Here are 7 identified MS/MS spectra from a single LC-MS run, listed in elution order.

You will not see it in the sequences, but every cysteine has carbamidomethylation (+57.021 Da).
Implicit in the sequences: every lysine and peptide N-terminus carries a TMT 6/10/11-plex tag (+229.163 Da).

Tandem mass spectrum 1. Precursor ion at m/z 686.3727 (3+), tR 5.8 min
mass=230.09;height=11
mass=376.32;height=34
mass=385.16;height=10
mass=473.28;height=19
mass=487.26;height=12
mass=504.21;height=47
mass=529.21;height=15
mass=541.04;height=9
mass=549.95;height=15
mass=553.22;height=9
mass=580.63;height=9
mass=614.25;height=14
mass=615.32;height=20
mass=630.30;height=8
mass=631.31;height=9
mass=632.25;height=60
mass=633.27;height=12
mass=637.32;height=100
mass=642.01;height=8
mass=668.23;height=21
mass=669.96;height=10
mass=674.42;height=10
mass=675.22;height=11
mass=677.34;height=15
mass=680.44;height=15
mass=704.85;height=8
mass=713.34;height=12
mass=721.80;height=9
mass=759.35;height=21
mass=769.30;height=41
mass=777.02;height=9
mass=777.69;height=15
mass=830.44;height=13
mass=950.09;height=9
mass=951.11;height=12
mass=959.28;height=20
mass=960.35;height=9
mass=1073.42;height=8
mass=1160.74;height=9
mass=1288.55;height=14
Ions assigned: y1 376.32, y2 504.21, y3 632.25, y4 769.30, y4^2 385.16, y7^2 549.95, b3 529.21, b4 630.30, b5 759.35, b6 830.44, b7 959.28, b8 1073.42, b9^2 580.63, b10 1288.55, b11^2 713.34, b12^2 777.69, y2-NH3 487.26, y3-NH3 615.32, y8^2 or y3-H2O 614.25, p-H2O^3 680.44, y3 M+1 633.27, b7 M+1 960.35
Leading candidate: SLVTEAENSQHQQK
ID confidence: 99%

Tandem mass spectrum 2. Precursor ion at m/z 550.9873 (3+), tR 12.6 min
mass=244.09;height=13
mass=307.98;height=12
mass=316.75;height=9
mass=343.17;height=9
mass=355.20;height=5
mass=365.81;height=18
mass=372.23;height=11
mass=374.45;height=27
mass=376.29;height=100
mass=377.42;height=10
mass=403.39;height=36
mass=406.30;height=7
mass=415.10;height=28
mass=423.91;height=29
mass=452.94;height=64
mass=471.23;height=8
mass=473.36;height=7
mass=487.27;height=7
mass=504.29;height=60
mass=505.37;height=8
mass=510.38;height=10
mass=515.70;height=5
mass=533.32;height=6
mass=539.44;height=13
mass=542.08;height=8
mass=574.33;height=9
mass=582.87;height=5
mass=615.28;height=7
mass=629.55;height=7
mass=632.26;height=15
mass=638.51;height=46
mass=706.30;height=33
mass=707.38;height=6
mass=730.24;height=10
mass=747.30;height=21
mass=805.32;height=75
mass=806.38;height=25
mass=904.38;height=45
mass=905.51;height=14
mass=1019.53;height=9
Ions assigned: y1 376.29, y2 504.29, y3 632.26, y3^2 316.75, y4 747.30, y5^2 423.91, y6^2 473.36, b4 706.30, b5 805.32, b5^2 403.39, b6 904.38, b6^2 452.94, b7 1019.53, b7^2 510.38, b8^2 574.33, b9^2 638.51, y2-NH3 487.27, y3-NH3 615.28, y4-NH3 730.24, y5-NH3^2 or y5-H2O^2 415.10, y1 M+1 377.42, y2 M+1 505.37, b4 M+1 707.38, b5 M+1 806.38, b6 M+1 905.51
Leading candidate: VDYVVVDQQK
ID confidence: 99%

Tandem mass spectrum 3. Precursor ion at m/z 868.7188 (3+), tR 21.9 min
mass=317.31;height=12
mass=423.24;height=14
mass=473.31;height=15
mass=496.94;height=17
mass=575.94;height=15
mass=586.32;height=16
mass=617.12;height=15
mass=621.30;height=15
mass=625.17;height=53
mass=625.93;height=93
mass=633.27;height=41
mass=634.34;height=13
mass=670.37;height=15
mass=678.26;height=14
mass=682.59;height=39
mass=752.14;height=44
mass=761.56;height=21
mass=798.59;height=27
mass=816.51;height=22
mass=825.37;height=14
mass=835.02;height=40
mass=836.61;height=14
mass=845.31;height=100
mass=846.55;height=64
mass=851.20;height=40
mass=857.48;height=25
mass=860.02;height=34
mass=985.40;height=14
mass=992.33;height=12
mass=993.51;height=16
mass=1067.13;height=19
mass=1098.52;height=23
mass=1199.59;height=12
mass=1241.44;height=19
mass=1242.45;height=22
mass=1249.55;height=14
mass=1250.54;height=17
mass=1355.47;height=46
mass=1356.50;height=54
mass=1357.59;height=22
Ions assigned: y3 633.27, y3^2 317.31, y5 845.31, y5^2 423.24, y6 992.33, y6^2 496.94, y8 1249.55, y8^2 625.17, y9^2 682.59, b9 1241.44, b9^2 621.30, b10 1355.47, b10^2 678.26, y3 M+1 634.34
Leading candidate: GCSEGDFCVNPCFPDPCK
ID confidence: 90%

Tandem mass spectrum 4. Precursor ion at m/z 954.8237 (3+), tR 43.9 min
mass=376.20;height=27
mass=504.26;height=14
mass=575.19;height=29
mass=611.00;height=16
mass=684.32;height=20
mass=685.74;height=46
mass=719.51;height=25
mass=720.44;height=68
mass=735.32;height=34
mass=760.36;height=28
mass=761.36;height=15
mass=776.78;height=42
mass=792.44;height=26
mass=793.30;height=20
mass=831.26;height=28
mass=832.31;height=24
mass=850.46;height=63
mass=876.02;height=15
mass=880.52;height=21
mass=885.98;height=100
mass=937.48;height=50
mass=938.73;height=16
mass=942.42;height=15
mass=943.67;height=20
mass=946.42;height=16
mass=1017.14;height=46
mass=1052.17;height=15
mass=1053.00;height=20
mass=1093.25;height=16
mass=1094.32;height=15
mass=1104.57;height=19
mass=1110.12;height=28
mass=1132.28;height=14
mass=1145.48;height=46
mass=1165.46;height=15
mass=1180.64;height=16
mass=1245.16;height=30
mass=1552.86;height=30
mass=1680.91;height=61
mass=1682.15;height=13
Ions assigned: y1 376.20, y2 504.26, y3 575.19, y5 760.36, y6 831.26, y8 1093.25, b7 1104.57, b9^2 685.74, b10^2 735.32, b11^2 792.44, b16^2 1052.17, b14-NH3^2 or b14-H2O^2 942.42, y5 M+1 761.36
Leading candidate: ILQEYVEHQVDDAMMANAAQK
ID confidence: 99%

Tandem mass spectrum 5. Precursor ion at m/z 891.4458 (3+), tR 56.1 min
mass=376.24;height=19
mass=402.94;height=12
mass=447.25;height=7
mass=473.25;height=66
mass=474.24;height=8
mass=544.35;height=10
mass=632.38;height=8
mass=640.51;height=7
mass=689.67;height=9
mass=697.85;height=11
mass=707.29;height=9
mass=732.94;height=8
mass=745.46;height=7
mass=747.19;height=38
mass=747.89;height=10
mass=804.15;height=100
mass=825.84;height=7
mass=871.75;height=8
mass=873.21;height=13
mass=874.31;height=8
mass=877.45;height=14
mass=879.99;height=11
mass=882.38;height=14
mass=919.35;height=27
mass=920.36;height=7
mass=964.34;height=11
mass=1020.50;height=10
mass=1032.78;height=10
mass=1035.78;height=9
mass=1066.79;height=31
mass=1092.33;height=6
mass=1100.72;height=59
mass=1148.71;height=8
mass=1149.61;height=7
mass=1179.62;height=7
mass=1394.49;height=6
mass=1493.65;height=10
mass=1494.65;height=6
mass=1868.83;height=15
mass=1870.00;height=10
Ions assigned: y1 376.24, y2 473.25, y3 544.35, y4 707.29, y5^2 402.94, y6 919.35, y7 1066.79, y8 1179.62, b10 1394.49, b11 1493.65, b11^2 747.19, b12^2 804.15, b13^2 877.45, b14 1868.83, b17^2 1100.72, a5 745.46, b10^2 or y10^2 697.85, y2 M+1 474.24, y6 M+1 920.36, b11 M+1 1494.65, b14 M+1 1870.00
Leading candidate: SPVEMDEDFDVIFDPYAPK
ID confidence: 99%

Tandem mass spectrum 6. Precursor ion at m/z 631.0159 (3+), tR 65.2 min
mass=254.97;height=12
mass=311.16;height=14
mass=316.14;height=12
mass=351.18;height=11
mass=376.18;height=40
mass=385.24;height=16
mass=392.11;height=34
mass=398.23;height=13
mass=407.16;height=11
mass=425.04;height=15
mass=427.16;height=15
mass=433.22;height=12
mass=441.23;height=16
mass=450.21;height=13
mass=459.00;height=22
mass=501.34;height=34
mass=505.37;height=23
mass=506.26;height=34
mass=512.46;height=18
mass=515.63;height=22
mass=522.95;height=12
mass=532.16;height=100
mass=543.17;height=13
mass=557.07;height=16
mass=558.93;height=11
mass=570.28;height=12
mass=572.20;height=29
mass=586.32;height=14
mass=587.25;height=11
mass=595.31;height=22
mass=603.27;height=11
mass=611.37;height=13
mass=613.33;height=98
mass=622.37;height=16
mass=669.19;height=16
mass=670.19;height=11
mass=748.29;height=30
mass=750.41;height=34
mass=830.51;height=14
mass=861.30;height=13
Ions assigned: y3 392.11, y4 505.37, y6 748.29, y7 861.30, b3 570.28, b7^2 515.63, b8^2 572.20, b11^2 750.41, b12^2 830.51, a1 316.14
Leading candidate: NLLVTM[Oxidation]LIDQLCGR
ID confidence: 90%

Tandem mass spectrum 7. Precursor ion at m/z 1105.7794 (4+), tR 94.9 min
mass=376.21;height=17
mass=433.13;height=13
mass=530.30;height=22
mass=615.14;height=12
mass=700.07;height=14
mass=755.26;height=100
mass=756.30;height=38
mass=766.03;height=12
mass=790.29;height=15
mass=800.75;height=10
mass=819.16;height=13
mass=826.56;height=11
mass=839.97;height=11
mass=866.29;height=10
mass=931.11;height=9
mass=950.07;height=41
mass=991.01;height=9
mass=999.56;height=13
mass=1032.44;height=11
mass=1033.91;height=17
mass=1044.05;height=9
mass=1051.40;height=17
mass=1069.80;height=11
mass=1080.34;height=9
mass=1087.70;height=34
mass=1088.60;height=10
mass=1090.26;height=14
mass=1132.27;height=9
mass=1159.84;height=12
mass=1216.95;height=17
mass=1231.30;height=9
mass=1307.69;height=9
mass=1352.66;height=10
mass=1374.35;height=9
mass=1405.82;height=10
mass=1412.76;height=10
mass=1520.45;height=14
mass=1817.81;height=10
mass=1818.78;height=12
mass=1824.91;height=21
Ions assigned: y1 376.21, y2 433.13, y3 530.30, y5 755.26, y6 826.56, y8 1090.26, b5 790.29, b6 950.07, b7 1051.40, b17^2 1032.44, y5 M+1 756.30
Leading candidate: VTCTVCTPDGSEVDVDVVENEDGTFDIFYTAPQPGK
ID confidence: 90%

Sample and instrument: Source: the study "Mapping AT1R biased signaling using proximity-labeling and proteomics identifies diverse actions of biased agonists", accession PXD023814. The sample originates from Homo sapiens. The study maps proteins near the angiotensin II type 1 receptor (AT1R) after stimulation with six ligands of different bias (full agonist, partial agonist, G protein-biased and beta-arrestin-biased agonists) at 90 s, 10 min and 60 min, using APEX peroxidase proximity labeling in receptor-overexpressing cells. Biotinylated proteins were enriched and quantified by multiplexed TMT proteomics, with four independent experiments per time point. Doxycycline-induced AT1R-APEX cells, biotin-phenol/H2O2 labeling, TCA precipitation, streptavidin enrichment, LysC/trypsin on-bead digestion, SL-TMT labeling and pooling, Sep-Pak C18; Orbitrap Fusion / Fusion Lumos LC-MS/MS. Recorded for this sample: material: cells (streptavidin-enriched proximity-labeled proteins); genotype: doxycycline-inducible AT1R-APEX overexpression; extract: biotin-streptavidin enrichment; method: TMT multiplexed labeling, Orbitrap. Proteolysis was carried out with trypsin. Acquired with CID fragmentation. Fragments were measured at unit resolution, so match them within 0.5 m/z.